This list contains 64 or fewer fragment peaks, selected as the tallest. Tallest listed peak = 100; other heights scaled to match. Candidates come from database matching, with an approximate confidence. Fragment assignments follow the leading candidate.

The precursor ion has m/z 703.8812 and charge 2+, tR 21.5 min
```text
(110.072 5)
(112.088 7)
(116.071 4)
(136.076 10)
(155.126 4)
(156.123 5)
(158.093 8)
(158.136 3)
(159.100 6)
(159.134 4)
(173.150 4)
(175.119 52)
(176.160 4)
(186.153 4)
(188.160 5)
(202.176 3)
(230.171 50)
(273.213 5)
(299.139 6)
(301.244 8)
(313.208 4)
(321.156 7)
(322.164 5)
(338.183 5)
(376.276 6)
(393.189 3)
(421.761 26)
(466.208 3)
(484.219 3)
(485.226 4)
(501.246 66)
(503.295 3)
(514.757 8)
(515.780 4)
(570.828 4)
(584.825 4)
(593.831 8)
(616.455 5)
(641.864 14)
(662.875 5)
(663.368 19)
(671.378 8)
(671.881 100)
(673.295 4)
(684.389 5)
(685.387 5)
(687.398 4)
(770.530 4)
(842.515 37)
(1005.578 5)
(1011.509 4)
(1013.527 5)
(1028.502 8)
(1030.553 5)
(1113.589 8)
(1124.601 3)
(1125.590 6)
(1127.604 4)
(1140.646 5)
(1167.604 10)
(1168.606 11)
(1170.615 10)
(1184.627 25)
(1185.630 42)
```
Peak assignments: imm. R-NH3 (112.088) | imm. Y (136.076) | y1-NH3 (158.093) | y1 (175.119) | cleaved tag (230.171) | y2-NH3 (321.156) | y2 (338.183) | y3-NH3 (484.219) | y3 (501.246) | y6^2 (515.780) | precursor-CH4SO^2 (671.881) | y5 (673.295) | b4-CH4SO (842.515) | b5-CH4SO (1005.578) | y6-NH3 (1013.527) | y6 (1030.553)
Interpretation: [+229.1629]-M[+15.9949]K[+229.1629]GDYYR, probability 99%
Modifications: a TMT 6/10/11-plex tag on the N-terminus, oxidation on M1 and a TMT 6/10/11-plex tag on K2
Precursor neutral mass: 1405.748 Da

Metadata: The biological material was derived from Mus musculus. Recorded for this sample: material: skeletal muscle. Cleavage enzyme: trypsin. The mass spectrometer used for acquisition was Q Exactive HF.